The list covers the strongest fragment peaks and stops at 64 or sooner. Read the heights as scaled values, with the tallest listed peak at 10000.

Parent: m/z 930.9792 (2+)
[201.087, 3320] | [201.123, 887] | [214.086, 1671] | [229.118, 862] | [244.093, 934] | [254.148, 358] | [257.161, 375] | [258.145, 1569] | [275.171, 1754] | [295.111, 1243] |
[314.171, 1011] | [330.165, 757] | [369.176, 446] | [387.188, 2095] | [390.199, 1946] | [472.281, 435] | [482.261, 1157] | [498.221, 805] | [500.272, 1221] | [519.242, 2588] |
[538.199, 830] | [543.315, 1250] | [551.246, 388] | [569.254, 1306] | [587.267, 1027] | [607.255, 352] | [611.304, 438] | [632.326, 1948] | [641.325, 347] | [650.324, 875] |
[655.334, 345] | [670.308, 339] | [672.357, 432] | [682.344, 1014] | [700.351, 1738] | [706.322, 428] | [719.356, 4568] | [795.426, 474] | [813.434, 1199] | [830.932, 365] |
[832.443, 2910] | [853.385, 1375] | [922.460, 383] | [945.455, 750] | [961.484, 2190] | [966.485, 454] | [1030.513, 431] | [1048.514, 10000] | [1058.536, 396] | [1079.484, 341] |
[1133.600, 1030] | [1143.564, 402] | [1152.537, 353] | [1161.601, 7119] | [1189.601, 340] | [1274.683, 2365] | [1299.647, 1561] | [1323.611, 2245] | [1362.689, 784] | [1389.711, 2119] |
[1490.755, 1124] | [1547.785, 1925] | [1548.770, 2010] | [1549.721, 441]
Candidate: AELGTDLLSQ(+0.98)LSLEDQK, almost certain
PTMs: deamidation on Q10
Elemental formula: C79H133N19O32
Theoretical neutral mass: 1859.9364 Da
Explained intensity: 71%
Backbone bonds with an ion: 14 of 16
From protein: Structural maintenance of chromosomes protein 3 (SMC3, Q9UQE7)
Location: 779-795
Species: Homo sapiens
Interpreted peaks: 201.087: b2 | 201.123: int LS | 229.118: int DL | 244.093: int DQ | 257.161: y2-18 | 258.145: y2-17 | 275.171: y2 | 314.171: b3 | 330.165: int TDL | 387.188: int LGTD | 390.199: y3 | 519.242: y4 | 569.254: b6-18 | 587.267: b6 | 632.326: y5 | 672.357: a7 | 682.344: b7-18 | 700.351: b7 | 719.356: y6 | 795.426: b8-18 | 813.434: b8 | 830.932: y15^2+ | 832.443: y7 | 922.460: prec-17^2+ | 961.484: y8 | 1030.513: y9-18 | 1048.514: y9 | 1161.601: y10 | 1274.683: y11 | 1389.711: y12 | 1490.755: y13 | 1547.785: y14

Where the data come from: In terms of species, the sample is from Homo sapiens. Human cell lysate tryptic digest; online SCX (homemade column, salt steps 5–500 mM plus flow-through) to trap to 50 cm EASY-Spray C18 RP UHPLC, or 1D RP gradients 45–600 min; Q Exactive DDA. Cleavage enzyme: trypsin. Note that fragmentation was by HCD.